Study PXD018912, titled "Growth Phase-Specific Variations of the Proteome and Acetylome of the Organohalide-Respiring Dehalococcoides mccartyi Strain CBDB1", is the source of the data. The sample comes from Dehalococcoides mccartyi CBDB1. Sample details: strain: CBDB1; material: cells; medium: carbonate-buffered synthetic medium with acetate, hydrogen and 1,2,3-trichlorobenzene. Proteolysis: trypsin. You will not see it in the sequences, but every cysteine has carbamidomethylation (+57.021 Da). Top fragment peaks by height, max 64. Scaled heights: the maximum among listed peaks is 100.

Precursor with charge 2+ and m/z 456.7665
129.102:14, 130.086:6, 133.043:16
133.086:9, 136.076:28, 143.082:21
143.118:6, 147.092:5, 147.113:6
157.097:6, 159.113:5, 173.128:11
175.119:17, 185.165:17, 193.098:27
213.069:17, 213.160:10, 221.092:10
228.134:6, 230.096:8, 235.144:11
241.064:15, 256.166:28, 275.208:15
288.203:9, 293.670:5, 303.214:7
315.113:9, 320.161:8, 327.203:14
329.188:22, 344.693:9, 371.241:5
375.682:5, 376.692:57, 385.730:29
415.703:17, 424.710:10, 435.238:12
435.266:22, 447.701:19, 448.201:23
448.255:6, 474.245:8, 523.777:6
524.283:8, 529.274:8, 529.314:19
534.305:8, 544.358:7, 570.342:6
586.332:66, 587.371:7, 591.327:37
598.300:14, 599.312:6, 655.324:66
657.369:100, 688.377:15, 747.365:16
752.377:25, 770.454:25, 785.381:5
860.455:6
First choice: [Carbamyl]-VIAGPERK [0.85]
PTMs: carbamylation on the N-terminus
Molecular formula: C39H69N13O12
Monoisotopic mass: 911.5189 Da
Precursor error: -0.5 ppm
Explained intensity: 35%
Bond coverage: 6 of 7
From protein: ATP-dependent zinc metalloprotease FtsH (ftsH, A0A916KLW3)
Protein positions: 399-406
Observed mass: 911.518 Da
Peak annotations: 129.102 [y1-H2O]; 130.086 [y1-NH3]; 143.082 [b1]; 147.113 [y1]; 256.166 [b2]; 293.670 [y5²⁺]; 303.214 [y2]; 327.203 [b3]; 329.188 [y6²⁺]; 385.730 [y7²⁺]; 448.255 [prec-NH3²⁺]; 529.314 [y4]; 586.332 [y5]; 657.369 [y6]; 770.454 [y7]